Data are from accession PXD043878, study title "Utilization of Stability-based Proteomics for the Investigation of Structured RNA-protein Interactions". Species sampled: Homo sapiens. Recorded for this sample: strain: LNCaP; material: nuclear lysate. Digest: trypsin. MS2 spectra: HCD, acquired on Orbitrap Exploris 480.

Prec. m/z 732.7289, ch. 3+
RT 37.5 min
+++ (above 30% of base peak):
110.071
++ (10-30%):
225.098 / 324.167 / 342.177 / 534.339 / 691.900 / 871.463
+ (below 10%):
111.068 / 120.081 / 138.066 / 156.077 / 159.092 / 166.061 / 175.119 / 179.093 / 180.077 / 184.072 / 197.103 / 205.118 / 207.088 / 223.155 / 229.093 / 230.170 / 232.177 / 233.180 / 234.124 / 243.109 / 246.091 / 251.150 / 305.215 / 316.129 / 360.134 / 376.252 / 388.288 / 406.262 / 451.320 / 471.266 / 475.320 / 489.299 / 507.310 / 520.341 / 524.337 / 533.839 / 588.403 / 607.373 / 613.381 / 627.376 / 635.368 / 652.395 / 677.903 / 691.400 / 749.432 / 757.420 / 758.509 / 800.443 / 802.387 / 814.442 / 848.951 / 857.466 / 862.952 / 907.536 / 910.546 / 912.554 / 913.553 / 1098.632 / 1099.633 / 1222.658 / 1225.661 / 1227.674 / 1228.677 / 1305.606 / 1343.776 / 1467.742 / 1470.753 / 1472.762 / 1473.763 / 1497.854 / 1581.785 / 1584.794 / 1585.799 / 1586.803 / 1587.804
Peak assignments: y_2 (205.118); y_3 (342.177); b_1 (406.262); b_2 (507.310); b_3 (635.368); b_4^2 (534.339); b_5^2 (627.376); b_6^2 (691.900); b_7^2 (757.420); b_8^2 (814.442); b_9^2 (871.463); y_3-H2O (324.167); b_2-H2O (489.299); b_9-NH3^2 (862.952); a_3 (607.373); int HS-CO (197.103); int HS-H2O (207.088); int IH-CO (223.155); int HS (225.098); int NN (229.093); int MN (246.091); int IH (251.150); int WE (316.129); int MNN (360.134); imm(H) (110.071); imm(W) (159.092); intact tag (305.215)
Best match: [TMTpro]-TTQK[TMTpro]WEMNNIHSV
Match probability: 99%
Elemental formula: C84[13C]14H156N22[15N]4O28S; Precursor error: -0.2 ppm; Source protein: N-acetylgalactosaminyltransferase 7 (GALNT7, Q86SF2); Organism: Homo sapiens; Precursor neutral mass: 2195.165 Da; Stretches of unproven order: S12-V13